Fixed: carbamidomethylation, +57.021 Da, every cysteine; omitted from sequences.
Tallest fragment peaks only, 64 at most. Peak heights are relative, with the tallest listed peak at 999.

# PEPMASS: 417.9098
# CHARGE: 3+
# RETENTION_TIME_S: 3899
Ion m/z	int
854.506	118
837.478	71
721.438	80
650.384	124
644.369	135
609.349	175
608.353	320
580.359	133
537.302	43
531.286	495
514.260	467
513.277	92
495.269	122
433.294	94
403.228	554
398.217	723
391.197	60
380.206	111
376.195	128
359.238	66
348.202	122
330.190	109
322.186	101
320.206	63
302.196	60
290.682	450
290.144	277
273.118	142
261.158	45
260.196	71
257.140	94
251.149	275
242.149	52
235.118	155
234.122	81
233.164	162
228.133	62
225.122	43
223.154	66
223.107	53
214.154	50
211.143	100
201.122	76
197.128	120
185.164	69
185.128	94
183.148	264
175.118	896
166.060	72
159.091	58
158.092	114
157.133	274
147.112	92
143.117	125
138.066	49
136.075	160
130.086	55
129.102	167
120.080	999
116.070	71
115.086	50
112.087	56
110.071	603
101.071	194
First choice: FLHPIIQIDR, 99%
Molecular formula: C59H94N16O14 | Intensity explained: 71% | Backbone bonds with an ion: 8 of 9 | Source protein: Thyroxine-binding globulin (SERPINA7, P05543) | Protein positions: 380-389 | Taxon: Homo sapiens | Termini: one end was not made by the enzyme | Residues the ladder does not order: F1-L2
Ions assigned: {"175.12": "y1+", "290.14": "y2+", "403.23": "y3+", "531.29": "y4+", "644.37": "y5+", "854.51": "y7+", "261.16": "b2+", "398.22": "b3+", "495.27": "b4+", "608.35": "b5+", "721.44": "b6+", "158.09": "y1-NH3+", "273.12": "y2-NH3+", "513.28": "y4-H2O+", "514.26": "y4-NH3+", "257.14": "y4-H2O++", "837.48": "y7-NH3+", "380.21": "b3-H2O+", "233.16": "a2+", "580.36": "a5+", "183.15": "PI-CO internal", "211.14": "PI internal", "214.15": "IQ-CO internal", "223.15": "LH-CO internal", "235.12": "HP internal", "242.15": "IQ internal", "251.15": "LH internal", "348.20": "LHP internal", "101.07": "Imm-Q", "110.07": "Imm-H", "112.09": "Imm-R-NH3", "120.08": "Imm-F"}

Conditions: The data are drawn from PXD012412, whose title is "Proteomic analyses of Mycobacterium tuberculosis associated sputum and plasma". Organisms in this study: Mycobacterium tuberculosis and Homo sapiens. Proteomic survey of sputum and blood plasma from people with active tuberculosis, latent tuberculosis and healthy individuals, aiming to find biomarkers that distinguish infection outcomes. Conditions of this sample: extract: FASP tryptic digest. The sample was digested using trypsin. Fragmentation: HCD; instrument: Q Exactive.